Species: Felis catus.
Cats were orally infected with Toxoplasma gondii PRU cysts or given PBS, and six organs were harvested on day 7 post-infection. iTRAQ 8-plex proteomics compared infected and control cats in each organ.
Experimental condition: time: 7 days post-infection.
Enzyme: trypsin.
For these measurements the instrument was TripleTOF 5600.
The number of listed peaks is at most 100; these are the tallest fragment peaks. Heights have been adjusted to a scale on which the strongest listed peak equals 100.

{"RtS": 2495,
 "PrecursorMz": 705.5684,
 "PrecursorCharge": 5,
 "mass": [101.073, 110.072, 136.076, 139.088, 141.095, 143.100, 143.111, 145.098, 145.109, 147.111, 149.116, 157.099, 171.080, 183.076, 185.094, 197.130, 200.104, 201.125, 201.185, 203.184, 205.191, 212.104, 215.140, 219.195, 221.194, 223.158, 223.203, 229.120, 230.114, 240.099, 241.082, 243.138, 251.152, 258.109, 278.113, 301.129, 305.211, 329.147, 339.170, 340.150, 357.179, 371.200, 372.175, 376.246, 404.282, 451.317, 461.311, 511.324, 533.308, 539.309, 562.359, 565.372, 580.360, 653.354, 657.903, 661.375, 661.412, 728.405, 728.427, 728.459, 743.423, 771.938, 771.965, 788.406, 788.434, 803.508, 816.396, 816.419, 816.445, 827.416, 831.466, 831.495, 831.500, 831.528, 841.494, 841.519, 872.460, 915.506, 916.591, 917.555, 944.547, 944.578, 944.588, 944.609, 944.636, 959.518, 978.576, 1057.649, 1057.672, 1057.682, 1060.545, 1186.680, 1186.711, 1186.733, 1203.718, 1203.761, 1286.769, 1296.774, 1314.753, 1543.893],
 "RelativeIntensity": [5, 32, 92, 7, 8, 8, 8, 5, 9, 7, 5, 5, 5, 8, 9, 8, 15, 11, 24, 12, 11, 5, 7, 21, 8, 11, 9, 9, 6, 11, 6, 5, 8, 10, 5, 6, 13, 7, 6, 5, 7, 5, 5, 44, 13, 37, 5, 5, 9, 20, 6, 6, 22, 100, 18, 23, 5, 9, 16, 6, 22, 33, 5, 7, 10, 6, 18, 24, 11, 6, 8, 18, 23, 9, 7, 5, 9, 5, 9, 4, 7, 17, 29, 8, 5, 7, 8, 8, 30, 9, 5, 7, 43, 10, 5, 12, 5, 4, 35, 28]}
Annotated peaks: y1 = 451.317 | y2 = 565.372 | y3 = 728.427 | y4 = 841.519 | y5 = 978.576 | b1 = 376.246 | b2 = 539.309 | b3 = 653.354 | b4 = 816.419 | b5 = 915.506 | a2 = 511.324 | AQE internal = 329.147 | QEV-18 internal = 339.170 | QEV internal = 357.179 | immonium Q = 101.073 | immonium H = 110.072 | immonium Y = 136.076 | cleaved tag = 305.211
Potential peptides: {"(+304.21)-AYNYVAQEVDDYHAFQTLIHIYNK(+304.21)": "fairly confident"}
Molecular formula: C149[13C]14H239N39[15N]2O46 | Theoretical neutral mass: 3522.8033 Da | Mass error: +0.6 ppm | Intensity explained: 32% | Bond coverage: 10 of 23 | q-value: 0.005 | Source protein: UDP-glucose glycoprotein glucosyltransferase 1 (UGGT1, A0ABI7YAP5) | Location: 554-577 | Precursor neutral mass: 3522.806 Da | Order not shown by the fragments: A6-I19
Further peaks fit a co-eluting peptide: (+304.21)-RIQEIIEQLDITTSEYEK(+304.21) (4+), giving y2 = 580.360 | y3 = 743.423 | b4 = 831.500 | b5 = 944.588 | b6 = 1057.672 | y6 = 1060.545 | b7 = 1186.711